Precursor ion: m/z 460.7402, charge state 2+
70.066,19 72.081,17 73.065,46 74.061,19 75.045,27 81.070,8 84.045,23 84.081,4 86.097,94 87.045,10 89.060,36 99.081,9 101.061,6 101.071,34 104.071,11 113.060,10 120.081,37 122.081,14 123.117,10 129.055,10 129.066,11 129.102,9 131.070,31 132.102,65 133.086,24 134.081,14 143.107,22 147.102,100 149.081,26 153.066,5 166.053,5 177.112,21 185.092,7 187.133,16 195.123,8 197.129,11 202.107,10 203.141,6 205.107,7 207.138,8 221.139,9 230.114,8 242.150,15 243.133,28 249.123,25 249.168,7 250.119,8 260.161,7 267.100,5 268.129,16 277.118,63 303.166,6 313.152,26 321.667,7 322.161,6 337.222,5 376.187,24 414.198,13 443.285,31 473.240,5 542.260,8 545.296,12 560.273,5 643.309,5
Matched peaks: 70.07 is P immonium, 72.08 is V immonium, 74.06 is T immonium, 84.05 is E-H2O immonium, 86.10 is L/I immonium, 101.07 is Q immonium, 120.08 is F immonium, 132.10 is y1, 242.15 is y2-H2O, 243.13 is y2-NH3, 249.12 is a2, 260.16 is y2, 277.12 is b2, 376.19 is b3, 414.20 is internal-PSTQ, 473.24 is b4, 542.26 is b5-H2O, 545.30 is y5, 560.27 is b5, 643.31 is b6-H2O
Proposed peptides:
1. FEVPSTQL - near certain
Molecular formula: C42H65N9O14
Monoisotopic mass: 919.4651 Da
Bond coverage: 6 of 7
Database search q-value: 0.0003
Source protein: Small ribosomal subunit protein mS27 (MRPS27, Q92552)
Residues: 173-180
Species: Homo sapiens
Stretches of unproven order: F1-E2

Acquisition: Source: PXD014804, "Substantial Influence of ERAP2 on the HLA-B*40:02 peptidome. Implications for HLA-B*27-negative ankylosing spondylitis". Sample organism: Homo sapiens. Sample details: strain: HMy2.C1R transfected with HLA-B*40:02; material: B lymphoblastoid cells; extract: HLA class I-bound peptides (W6/32 immunoaffinity, acid elution). No digest: the peptides were measured without adding a protease. Instrument = Q Exactive; fragmentation = HCD.